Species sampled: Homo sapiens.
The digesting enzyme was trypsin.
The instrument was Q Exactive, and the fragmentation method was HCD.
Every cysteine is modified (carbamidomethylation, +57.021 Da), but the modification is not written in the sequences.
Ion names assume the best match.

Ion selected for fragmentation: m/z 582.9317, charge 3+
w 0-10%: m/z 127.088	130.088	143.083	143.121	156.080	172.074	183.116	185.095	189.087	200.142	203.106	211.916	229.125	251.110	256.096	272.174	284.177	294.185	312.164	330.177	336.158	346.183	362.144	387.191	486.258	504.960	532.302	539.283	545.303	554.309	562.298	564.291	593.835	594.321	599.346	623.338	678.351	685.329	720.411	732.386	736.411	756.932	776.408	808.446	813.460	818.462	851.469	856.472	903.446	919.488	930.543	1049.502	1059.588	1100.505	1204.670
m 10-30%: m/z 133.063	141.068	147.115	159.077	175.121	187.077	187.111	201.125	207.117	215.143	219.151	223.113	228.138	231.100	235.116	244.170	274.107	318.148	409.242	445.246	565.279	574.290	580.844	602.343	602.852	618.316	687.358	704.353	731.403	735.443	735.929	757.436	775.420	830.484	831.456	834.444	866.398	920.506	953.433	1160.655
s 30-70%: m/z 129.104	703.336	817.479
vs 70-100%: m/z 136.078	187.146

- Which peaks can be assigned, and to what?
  {"147.115": "y(1)", "244.170": "y(2)", "445.246": "y(4)", "574.290": "y(5)", "703.336": "y(6)", "866.398": "y(7)", "953.433": "y(8)", "1100.505": "y(9)", "187.077": "b(2)", "387.191": "b(4)", "129.104": "y(1)-18", "130.088": "y(1)-17", "685.329": "y(6)-18", "159.077": "a(2)", "362.144": "internal TEM", "136.078": "imm. Y"}

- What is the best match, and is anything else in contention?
  GEVTEMFSYEESNPK, 0.99